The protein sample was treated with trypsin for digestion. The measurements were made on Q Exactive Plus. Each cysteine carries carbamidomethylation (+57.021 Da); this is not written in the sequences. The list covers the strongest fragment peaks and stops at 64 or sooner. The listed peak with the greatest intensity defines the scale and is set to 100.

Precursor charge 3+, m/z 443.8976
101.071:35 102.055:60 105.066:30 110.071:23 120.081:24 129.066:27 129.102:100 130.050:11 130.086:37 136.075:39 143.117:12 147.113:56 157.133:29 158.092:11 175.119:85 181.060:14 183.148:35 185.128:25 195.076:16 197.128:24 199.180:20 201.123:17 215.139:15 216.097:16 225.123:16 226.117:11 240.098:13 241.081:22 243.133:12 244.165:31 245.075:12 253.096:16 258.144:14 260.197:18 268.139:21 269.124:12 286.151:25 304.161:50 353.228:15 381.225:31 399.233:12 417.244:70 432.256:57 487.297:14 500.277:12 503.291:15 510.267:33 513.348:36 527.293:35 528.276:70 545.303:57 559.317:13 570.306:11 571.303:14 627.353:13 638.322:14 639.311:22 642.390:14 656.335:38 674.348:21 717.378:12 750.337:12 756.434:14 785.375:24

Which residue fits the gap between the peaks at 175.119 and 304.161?
Peak-to-peak difference 129.042; matches glutamate (E), residue mass 129.043.

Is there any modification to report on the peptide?
Negative.

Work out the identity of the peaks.
175.12 = y1+ +R; 304.16 = y2+ +E; 417.24 = y3+ +L; 545.30 = y4+ +Q; 674.35 = y5+ +E; 286.15 = b2+ +ER; 399.23 = b3+ +L; 528.28 = b4+ +E; 656.34 = b5+ +Q; 785.38 = b6+ +E; 158.09 = y1-NH3+; 527.29 = y4-H2O+; 268.14 = b2-H2O+; 269.12 = b2-NH3+; 381.23 = b3-H2O+; 510.27 = b4-H2O+; 638.32 = b5-H2O+; 639.31 = b5-NH3+; 102.06 = a1+; 215.14 = internal LE-CO; 225.12 = internal LE-H2O; 243.13 = internal LE; 101.07 = imm Q

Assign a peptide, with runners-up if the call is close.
{"ERLEQEQLER": "secure, 99%"}

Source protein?
Protein enabled homolog (Enah, Q03173), residues 198 to 207.